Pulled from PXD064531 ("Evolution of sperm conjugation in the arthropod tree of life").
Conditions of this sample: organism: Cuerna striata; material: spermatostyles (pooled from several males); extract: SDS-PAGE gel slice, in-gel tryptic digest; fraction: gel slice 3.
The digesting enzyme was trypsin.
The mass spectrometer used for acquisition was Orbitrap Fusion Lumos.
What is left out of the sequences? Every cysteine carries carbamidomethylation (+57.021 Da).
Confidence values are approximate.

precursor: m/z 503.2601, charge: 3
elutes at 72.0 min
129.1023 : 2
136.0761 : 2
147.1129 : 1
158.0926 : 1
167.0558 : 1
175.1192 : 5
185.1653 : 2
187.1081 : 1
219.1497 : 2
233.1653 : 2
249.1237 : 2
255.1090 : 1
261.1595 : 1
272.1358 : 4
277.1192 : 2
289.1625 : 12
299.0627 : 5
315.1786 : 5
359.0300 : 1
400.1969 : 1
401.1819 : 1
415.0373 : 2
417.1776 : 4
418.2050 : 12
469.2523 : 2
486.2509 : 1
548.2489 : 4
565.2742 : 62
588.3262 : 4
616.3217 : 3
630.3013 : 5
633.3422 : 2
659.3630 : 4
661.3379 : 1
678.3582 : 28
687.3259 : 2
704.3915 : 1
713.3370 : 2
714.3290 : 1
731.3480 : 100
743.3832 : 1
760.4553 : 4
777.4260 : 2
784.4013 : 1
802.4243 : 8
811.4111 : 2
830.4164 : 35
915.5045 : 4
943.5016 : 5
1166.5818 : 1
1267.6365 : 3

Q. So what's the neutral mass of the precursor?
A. Result 1506.758 Da; calc: (m/z − 1.00728) × 3.

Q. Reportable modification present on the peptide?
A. No.

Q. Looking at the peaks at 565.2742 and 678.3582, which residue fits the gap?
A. The separation is 113.0840, consistent with leucine or isoleucine (L/I) at residue mass 113.0841.

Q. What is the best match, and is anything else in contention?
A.
  TGRPGFDVIFENR (99%)

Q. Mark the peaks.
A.
- 175.1192: y1
- 289.1625: y2
- 418.2050: y3
- 565.2742: y4
- 678.3582: y5
- 777.4260: y6
- 315.1786: b3
- 158.0926: b3^2
- 469.2523: b5
- 616.3217: b6
- 731.3480: b7
- 830.4164: b8
- 943.5016: b9
- 272.1358: y2-NH3
- 400.1969: y3-H2O
- 401.1819: y3-NH3
- 548.2489: y4-NH3
- 661.3379: y5-NH3
- 713.3370: b7-H2O
- 588.3262: a6
- 802.4243: a8
- 915.5045: a9
- 233.1653: internal-IF-CO
- 249.1237: internal-FE-CO
- 261.1595: internal-IF
- 277.1192: internal-FE
- 417.1776: internal-PGFD

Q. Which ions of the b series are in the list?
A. b3, b5, b6, b7, b8 and b9.

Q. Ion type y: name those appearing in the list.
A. y1, y2, y3, y4, y5 and y6.